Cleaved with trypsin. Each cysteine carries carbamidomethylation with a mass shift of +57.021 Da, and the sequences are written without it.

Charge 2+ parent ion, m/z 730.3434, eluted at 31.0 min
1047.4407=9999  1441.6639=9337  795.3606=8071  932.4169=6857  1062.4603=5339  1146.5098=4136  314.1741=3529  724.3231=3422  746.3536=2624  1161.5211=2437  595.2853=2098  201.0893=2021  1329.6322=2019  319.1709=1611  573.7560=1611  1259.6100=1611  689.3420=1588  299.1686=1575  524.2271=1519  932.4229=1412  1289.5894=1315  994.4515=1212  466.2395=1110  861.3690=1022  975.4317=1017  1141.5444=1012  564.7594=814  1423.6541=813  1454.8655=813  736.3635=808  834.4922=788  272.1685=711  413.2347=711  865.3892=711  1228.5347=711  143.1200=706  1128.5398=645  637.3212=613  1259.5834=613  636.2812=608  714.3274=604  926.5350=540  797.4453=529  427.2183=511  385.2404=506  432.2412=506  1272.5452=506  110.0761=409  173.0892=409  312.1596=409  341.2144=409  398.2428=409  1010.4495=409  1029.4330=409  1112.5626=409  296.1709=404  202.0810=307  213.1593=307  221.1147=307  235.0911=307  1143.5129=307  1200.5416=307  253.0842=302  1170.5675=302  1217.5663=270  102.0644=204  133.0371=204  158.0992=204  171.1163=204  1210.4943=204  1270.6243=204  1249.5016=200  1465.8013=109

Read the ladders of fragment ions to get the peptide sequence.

In neutral form, the 2+ precursor at m/z 730.3434 has a mass of 1458.672 Da.

y ions in order from the C-terminus, measured from water plus a proton (19.018):
y? 319.1709: +300.1531 = a gap that this step does not resolve
y? 466.2395: +147.0686 = F
y? 595.2853: +129.0458 = E
y? 724.3231: +129.0378 = E
y? 795.3606: +71.0375 = A
y? 932.4229: +137.0623 = H
y? 1047.4407: +115.0178 = D
y? 1146.5098: +99.0691 = V
y? 1259.6100: +113.1002 = L/I
From the last y ion to the whole peptide (MH+): 200.07 = a gap (could be A + E, in either order)

b-ion ladder, read starting at the N-terminus, from a single proton (1.007):
b2 201.0893: +200.0820 = a gap (could be A + E, in either order)
b3 314.1741: +113.0848 = L/I
b4 413.2347: +99.0606 = V
b? 736.3635: +323.1288 = a gap (could be H + W, in either order)
b? 865.3892: +129.0257 = E
b? 994.4515: +129.0623 = E
b? 1228.5347: +234.0832 = a gap (could be A + Y, or F + S, or M(+15.99) + S, in either order)
Last b -> MH+ - H2O (whole peptide): 213.13 = a gap (could be G + R, in either order)

b 1228.5347 plus y 319.1709 differs from the neutral mass plus two protons by 87.02 = S

The steps fix (200.0820 Da)LVDHAEEFS(213.13 Da), where a mass stands for residues that they leave open. L = Leu or Ile.

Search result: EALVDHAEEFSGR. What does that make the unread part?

200.0820: EA, 200.080 by calculation
213.13: GR, 213.123 by calculation
Peptide mass: 1458.674 Da (calculated).

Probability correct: 0.98
Fragment matches: 1047.44 (y9) | 795.36 (y7) | 1146.51 (y10) | 314.17 (b3) | 724.32 (y6) | 595.29 (y5) | 201.09 (b2) | 319.17 (y3) | 573.76 (y10++) | 1259.61 (y11) | 524.23 (y9++) | 932.42 (y8) | 994.45 (b9) | 466.24 (y4) | 564.76 (y10-H2O++) | 736.36 (b7) | 413.23 (b4) | 865.39 (b8) | 1228.53 (b11) | 385.24 (a4) | 173.09 (a2) | 1029.43 (y9-H2O) | 213.16 (internal LV) | 1200.54 (a11)